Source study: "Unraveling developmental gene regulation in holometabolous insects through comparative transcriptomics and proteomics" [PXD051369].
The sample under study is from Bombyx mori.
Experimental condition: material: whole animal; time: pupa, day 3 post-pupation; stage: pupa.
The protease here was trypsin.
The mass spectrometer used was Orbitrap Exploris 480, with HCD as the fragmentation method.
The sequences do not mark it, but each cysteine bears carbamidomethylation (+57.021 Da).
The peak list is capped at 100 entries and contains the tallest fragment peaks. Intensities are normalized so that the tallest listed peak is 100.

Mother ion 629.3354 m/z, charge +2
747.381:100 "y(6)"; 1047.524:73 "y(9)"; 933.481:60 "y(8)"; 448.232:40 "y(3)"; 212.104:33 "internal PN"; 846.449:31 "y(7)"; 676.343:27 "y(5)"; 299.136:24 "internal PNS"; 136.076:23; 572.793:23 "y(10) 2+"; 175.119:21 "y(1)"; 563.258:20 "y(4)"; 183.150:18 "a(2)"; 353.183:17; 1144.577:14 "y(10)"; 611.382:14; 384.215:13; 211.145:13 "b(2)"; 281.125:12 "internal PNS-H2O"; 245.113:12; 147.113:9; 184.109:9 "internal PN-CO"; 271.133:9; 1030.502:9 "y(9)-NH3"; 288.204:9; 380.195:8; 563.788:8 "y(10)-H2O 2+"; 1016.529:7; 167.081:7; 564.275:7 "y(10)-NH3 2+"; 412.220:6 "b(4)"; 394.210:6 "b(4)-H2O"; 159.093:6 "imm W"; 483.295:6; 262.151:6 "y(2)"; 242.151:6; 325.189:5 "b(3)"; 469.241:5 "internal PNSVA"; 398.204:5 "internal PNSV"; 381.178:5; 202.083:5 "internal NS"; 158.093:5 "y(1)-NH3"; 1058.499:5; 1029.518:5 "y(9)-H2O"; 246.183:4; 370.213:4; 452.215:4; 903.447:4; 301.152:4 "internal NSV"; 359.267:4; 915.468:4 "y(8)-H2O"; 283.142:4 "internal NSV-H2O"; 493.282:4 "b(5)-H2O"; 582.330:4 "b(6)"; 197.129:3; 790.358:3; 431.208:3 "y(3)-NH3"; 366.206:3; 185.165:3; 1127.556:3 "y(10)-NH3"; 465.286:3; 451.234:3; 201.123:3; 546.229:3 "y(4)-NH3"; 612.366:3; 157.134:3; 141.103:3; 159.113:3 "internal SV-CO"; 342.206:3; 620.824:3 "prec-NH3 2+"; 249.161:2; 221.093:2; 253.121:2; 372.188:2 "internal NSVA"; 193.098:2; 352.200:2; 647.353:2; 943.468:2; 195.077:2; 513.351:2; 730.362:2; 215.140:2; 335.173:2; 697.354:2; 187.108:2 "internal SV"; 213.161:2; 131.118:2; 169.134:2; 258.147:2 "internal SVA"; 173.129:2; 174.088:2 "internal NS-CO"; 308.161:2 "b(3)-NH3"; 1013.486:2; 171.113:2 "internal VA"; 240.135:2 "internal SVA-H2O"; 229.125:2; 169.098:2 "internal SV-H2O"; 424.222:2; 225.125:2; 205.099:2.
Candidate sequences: {"LPNSVAIDWSR": "confident"}
Formula: C56H88N16O17; Error: +3.9 ppm; Intensity explained: 72%; Observed mass: 1256.656 Da; Order not shown by the fragments: none